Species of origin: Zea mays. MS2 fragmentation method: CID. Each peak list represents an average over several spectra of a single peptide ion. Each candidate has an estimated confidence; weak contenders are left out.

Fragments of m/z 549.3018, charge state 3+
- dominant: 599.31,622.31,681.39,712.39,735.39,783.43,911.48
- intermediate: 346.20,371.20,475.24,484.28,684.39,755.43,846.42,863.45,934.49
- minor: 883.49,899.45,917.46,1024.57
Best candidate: RDVLDIAQIFEAQK
Match confidence: almost certain, 99%
Modifications: none; Molecular formula: C73H120N20O23; Matched intensity: 91%
What each peak is:
346.20	y3
371.20	b3
475.24	y4
484.28	b4
599.31	b5
622.31	y5
684.39	a6
712.39	b6
735.39	y6
755.43	a7
783.43	b7
846.42	y7-NH3
863.45	y7
883.49	a8
911.48	b8
917.46	y8-NH3
934.49	y8
1024.57	b9